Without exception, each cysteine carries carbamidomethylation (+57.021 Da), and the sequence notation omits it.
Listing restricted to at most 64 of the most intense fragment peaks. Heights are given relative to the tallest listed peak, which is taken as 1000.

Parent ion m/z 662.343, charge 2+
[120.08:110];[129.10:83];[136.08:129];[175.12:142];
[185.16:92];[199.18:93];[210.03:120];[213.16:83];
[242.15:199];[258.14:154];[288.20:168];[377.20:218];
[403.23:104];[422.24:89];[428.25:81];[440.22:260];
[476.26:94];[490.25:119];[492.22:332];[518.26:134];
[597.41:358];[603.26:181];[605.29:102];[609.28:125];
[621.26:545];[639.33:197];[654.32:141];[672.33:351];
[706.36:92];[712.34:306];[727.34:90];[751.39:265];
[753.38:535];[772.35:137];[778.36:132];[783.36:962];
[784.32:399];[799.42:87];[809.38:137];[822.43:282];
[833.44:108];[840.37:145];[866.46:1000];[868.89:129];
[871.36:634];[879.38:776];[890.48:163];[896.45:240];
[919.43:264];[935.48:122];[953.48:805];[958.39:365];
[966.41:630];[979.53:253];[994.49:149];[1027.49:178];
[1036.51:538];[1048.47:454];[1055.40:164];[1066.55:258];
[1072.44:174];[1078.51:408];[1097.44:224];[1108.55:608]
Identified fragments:
y4	476.26
y5	639.33
y6	753.38
y6++	377.20
y7	866.46
y8	979.53
b10	1078.51
y1-H2O	129.10
b5-H2O	440.22
Imm-Y	136.08
Sequence: GTDALLNYETVK
Match confidence: confident, 99%
Alternatives: none found
Modifications: none
Matched intensity: 19%
Backbone bonds with an ion: 6 of 11
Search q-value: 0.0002

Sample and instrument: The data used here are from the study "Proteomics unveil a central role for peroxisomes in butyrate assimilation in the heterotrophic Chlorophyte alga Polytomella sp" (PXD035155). The sample material stems from Polytomella sp. SAG 198.80. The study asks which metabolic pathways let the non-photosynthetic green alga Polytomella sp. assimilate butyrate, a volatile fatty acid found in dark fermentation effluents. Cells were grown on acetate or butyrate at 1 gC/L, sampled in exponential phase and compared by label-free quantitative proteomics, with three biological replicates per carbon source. Sample details: strain: SAG 198.80; material: cells; medium: HBP medium with butyrate (1 gC/L); time: exponential growth phase. The digest was prepared with trypsin. These spectra were measured on Q Exactive HF.